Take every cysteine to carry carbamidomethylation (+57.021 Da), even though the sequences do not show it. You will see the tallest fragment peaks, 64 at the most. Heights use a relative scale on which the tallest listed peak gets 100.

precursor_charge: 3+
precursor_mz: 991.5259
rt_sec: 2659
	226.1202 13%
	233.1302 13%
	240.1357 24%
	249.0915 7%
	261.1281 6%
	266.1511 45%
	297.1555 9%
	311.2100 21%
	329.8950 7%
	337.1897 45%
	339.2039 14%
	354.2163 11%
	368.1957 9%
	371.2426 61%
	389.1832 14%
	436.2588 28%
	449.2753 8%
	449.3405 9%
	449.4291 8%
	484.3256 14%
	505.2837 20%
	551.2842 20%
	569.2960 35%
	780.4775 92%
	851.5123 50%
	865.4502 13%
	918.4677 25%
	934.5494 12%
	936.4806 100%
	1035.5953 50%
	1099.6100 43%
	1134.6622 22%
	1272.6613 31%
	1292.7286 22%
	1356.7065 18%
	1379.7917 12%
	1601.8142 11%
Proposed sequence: PAGLTEPAGAAPPAAVSASGTVTM(ox)APAGALPVR, 90%
Formula: C129H214N36O42S
Monoisotopic mass: 2971.5437 Da
Intensity explained: 88%
Backbone bonds with an ion: 12 of 32
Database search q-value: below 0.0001
From protein: Transcription initiation factor TFIID subunit 4B (TAF4B, Q92750)
Precursor neutral mass: 2971.556 Da
Residues the ladder does not order: P1-G3, T5-E6, P7-A10, P12-A15, S17-V22, T23-M24, P26-A29, P31-R33
Fragment assignments: 371.2426 -> y3, 484.3256 -> y4, 780.4775 -> y8, 851.5123 -> y9, 1099.6100 -> y11, 1601.8142 -> y17, 226.1202 -> b3, 339.2039 -> b4, 569.2960 -> b6, 865.4502 -> b10, 936.4806 -> b11, 1272.6613 -> b15, 354.2163 -> y3-NH3, 934.5494 -> y10-CH4SO, 1035.5953 -> y11-CH4SO, 1134.6622 -> y12-CH4SO, 1292.7286 -> y14-CH4SO, 551.2842 -> b6-H2O, 918.4677 -> b11-H2O, 311.2100 -> a4, 240.1357 -> int(AAP), 249.0915 -> int(TM(ox)), 266.1511 -> int(APP), 297.1555 -> int(PAGA), 337.1897 -> int(AAPP), 368.1957 -> int(PAGAA), 436.2588 -> int(PPAAV)

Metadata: Material from Homo sapiens was analysed. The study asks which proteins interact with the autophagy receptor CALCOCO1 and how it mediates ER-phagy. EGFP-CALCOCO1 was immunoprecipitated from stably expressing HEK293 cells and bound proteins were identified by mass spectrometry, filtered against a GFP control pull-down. GFP immunoprecipitation (µMACS), SDS-PAGE, in-gel reduction, alkylation and trypsin digestion, C18 tip cleanup; EASY-nLC1000 with 50 cm C18 EASY-Spray column, 50 min gradient; Q Exactive, data-dependent Top10. Conditions of this sample: strain: Flp-In T-REx HEK293; material: cell lysate; genotype: stable expression of EGFP-CALCOCO1; treatment: bait: EGFP-CALCOCO1; extract: GFP immunoprecipitate. The digestion used trypsin. The instrument was Q Exactive, and the fragmentation method was HCD.